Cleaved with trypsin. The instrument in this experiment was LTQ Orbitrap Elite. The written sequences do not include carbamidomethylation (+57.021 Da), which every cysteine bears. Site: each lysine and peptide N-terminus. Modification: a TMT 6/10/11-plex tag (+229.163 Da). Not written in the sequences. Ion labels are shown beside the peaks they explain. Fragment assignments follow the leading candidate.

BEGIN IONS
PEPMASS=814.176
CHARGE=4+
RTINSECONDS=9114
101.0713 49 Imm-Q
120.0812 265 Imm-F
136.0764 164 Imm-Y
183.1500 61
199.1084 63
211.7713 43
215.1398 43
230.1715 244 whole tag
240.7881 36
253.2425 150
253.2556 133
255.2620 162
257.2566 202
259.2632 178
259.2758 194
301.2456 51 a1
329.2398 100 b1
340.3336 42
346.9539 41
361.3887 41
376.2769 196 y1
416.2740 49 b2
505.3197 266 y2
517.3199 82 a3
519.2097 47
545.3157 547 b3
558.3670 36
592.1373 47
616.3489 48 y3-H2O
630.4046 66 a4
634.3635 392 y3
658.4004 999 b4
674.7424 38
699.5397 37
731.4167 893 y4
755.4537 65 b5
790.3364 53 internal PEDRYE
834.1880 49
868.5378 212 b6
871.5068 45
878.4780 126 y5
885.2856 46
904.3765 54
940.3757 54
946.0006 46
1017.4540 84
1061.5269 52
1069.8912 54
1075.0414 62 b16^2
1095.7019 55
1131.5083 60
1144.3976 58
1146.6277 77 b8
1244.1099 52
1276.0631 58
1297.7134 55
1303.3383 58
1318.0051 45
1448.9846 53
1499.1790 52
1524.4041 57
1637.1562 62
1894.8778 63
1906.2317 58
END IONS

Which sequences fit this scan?
VSELPIYDNPEDRYEVQVFPEEK - very high

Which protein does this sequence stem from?
MICOS complex subunit (MGAL_10B004737, A0A8B6DVZ6), residues 19 to 41.

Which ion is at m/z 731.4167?
That peak, m/z 731.4167, is y4: the last 4 residues (PEEK), charge 1+.